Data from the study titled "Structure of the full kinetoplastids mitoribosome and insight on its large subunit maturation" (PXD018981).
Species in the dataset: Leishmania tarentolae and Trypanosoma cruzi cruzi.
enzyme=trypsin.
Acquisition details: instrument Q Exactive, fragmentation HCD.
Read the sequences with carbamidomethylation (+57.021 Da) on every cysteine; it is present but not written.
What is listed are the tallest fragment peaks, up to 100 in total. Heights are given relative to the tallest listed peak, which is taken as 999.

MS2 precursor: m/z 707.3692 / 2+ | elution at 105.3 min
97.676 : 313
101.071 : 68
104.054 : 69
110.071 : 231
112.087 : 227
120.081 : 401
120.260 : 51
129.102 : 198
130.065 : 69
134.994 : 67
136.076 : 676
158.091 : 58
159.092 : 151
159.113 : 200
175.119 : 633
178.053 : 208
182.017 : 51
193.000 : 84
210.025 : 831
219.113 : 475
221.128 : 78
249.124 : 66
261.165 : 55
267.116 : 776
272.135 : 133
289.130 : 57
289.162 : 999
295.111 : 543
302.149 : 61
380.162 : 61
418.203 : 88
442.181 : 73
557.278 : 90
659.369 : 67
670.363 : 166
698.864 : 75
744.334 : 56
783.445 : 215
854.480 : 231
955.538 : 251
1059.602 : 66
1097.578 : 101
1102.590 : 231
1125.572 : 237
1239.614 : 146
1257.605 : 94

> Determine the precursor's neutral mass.
Result 1412.724 Da; calc: (m/z − 1.00728) × 2.

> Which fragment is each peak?
289.162 = y2, 267.116 = a2, 136.076 = imm. Y, 175.119 = y1, 295.111 = b2, 120.081 = imm. F, 955.538 = y8-NH3, 1125.572 = b9, 1102.590 = y9-NH3, 854.480 = y7-NH3, 112.087 = imm. R-NH3, 783.445 = y6-NH3, 670.363 = y5-NH3, 1239.614 = b10, 272.135 = y2-NH3, 1097.578 = a9, 557.278 = y4-NH3, 418.203 = y3, 221.128 = internal-FT-CO, 698.864 = prec-NH3++, 442.181 = b3, 104.054 = imm. M, 249.124 = internal-FT, 380.162 = internal-MFT, 158.091 = y1-NH3

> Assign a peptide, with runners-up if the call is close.
1. YMFTALIRENR | 99%